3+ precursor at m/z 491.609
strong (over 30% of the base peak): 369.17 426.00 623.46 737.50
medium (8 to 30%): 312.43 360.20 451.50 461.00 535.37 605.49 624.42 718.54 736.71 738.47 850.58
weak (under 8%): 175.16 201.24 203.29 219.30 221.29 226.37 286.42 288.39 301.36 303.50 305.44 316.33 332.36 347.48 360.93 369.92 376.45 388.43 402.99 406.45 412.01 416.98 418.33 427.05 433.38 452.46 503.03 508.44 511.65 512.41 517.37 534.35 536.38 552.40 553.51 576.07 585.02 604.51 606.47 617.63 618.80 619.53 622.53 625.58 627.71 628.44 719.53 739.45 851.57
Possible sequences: {"(+304.21)-M(+15.99)TISPDGK(+304.21)": 0.30, "(+304.21)-MTISP(+15.99)DGK(+304.21)": 0.15, "(+304.21)-AVDEMNGK(+304.21) as its M+1 isotope": 0.05}
Precursor neutral mass: 1471.805 Da
Interpreted peaks, taking the likeliest candidate:
mz,ion
312.43,y3++
360.93,y4++
426.00,b5++
433.38,y1-H2O
451.50,y1
461.00,y6++
508.44,y2
535.37,b2-H2O
536.38,b2-H2O isotope
605.49,y3-H2O
623.46,y3
624.42,y3 isotope
850.58,b5
851.57,b5 isotope

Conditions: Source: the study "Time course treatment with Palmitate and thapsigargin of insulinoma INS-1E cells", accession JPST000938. Sample origin: Rattus rattus. The proteins were cleaved with trypsin. Spectra were acquired by CID fragmentation; the instrument was LTQ Orbitrap Velos. Fragment masses are of low resolution, good to about 0.5 m/z.